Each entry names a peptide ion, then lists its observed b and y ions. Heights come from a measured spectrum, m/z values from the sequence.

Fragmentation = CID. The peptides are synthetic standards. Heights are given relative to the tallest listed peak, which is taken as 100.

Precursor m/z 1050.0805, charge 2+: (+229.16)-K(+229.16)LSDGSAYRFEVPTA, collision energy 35
559.335	5	b7^2+
587.428	13	b1
640.866	2	b8^2+
700.512	6	b2
718.917	9	b9^2+
787.544	3	b3
792.451	6	b10^2+
819.436	2	y7
856.972	81	b11^2+
902.571	100	b4
906.506	58	b12^2+
955.033	4	b13^2+
959.593	2	b5
982.499	4	y8
1005.557	15	b14^2+
1117.662	2	b7
1140.568	1	y10
1197.590	77	y11
1280.725	3	b8
1312.617	2	y12
1399.649	5	y13
1512.733	6	y14
1712.937	2	b11
1812.006	3	b12

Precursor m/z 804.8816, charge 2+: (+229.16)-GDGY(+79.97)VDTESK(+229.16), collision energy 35
287.192	6	b1
376.276	29	y1
402.219	69	b2
454.250	2	y6^2+
459.240	5	b3
463.308	36	y2
592.350	12	y3
604.276	3	y8^2+
661.789	6	y9^2+
693.398	100	y4
702.270	18	b4
808.425	2	y5
907.493	10	y6
916.365	76	b6
1017.413	3	b7
1146.455	17	b8
1150.523	4	y7
1207.545	51	y8
1233.487	5	b9
1322.571	3	y9

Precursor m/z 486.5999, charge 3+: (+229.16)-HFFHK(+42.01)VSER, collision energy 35
175.119	20	y1
245.635	1	y4^2+
257.652	7	b2^2+
304.162	4	y2
330.687	10	y5^2+
331.187	8	b3^2+
367.229	20	b1
391.194	41	y3
399.217	100	y6^2+
472.751	35	y7^2+
490.262	6	y4
514.298	29	b2
534.303	27	b6^2+
546.285	21	y8^2+
577.819	5	b7^2+
642.340	29	b8^2+
660.367	78	y5
661.366	88	b3
797.426	17	y6
798.425	22	b4
944.495	2	y7
1091.563	1	y8

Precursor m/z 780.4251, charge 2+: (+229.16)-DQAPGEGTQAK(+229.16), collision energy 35
345.197	26	b1
376.276	11	y1
447.313	9	y2
473.256	45	b2
508.782	4	y8^2+
544.293	53	b3
575.371	6	y3
641.346	3	b4
676.419	4	y4
698.367	4	b5
733.441	31	y5
827.410	23	b6
862.483	5	y6
884.431	4	b7
919.505	7	y7
985.479	4	b8
1016.557	100	y8
1087.594	16	y9
1113.537	8	b9
1184.574	7	b10
1215.653	9	y10

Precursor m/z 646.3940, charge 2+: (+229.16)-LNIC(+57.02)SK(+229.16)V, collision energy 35
343.254	56	b1
361.707	1	y4^2+
457.297	64	b2
475.344	18	y2
562.376	33	y3
570.381	39	b3
587.855	80	b6^2+
722.407	86	y4
730.412	21	b4
817.444	11	b5
835.491	42	y5
949.534	100	y6

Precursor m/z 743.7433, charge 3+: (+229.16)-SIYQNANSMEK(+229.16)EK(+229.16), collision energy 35
317.202	22	b1
376.276	39	y1
430.286	39	b2
431.792	46	y3^2+
496.313	15	y4^2+
505.318	22	y2
561.833	20	y5^2+
593.350	39	b3
605.349	37	y6^2+
662.371	37	y7^2+
697.889	22	y8^2+
721.408	61	b4
754.911	22	y9^2+
818.940	41	y10^2+
835.451	27	b5
862.576	44	y3
900.472	100	y11^2+
906.488	27	b6
927.477	73	b12^2+
957.014	61	y12^2+
991.619	39	y4
1020.531	32	b7
1107.563	7	b8
1122.659	10	y5
1209.691	10	y6
1238.604	7	b9
1323.734	10	y7
1367.646	12	b10
1508.814	2	y9